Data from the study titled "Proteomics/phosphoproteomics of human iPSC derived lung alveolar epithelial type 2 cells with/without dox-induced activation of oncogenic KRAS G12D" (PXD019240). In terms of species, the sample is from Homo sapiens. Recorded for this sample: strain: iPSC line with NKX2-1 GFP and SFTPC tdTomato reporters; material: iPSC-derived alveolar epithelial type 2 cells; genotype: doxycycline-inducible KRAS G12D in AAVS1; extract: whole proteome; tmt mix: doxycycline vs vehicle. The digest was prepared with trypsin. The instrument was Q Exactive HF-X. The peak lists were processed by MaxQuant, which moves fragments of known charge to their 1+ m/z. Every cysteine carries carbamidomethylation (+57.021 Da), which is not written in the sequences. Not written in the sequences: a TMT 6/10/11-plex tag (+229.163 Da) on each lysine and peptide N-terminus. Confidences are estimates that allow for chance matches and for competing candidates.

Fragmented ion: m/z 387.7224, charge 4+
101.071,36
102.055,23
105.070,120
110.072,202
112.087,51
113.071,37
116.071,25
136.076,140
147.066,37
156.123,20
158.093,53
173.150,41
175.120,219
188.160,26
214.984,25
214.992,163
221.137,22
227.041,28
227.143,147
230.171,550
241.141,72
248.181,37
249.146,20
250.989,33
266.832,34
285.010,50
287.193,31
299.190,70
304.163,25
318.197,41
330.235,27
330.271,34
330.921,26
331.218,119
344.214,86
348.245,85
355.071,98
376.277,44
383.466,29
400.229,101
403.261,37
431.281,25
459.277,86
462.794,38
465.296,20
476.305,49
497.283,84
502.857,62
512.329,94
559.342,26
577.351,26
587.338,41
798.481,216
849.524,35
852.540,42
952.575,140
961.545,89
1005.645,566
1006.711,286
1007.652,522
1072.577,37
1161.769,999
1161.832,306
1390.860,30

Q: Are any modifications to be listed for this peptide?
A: No modifications to list.

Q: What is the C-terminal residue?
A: Residue: arginine (R).

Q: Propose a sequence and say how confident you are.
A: TQQYHKER (0.99)

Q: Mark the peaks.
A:
Q immonium	101.07
E immonium	102.06
H immonium	110.07
R-NH3 immonium	112.09
Y immonium	136.08
y1-NH3	158.09
y1	175.12
tag ion	230.17
y5^4	241.14
y4^3	266.83
y2	304.16
b1	331.22
p-NH3^4	383.47
a2	431.28
b2	459.28
a3	559.34
b3	587.34
y4	798.48
y5	961.55
y6-NH3	1072.58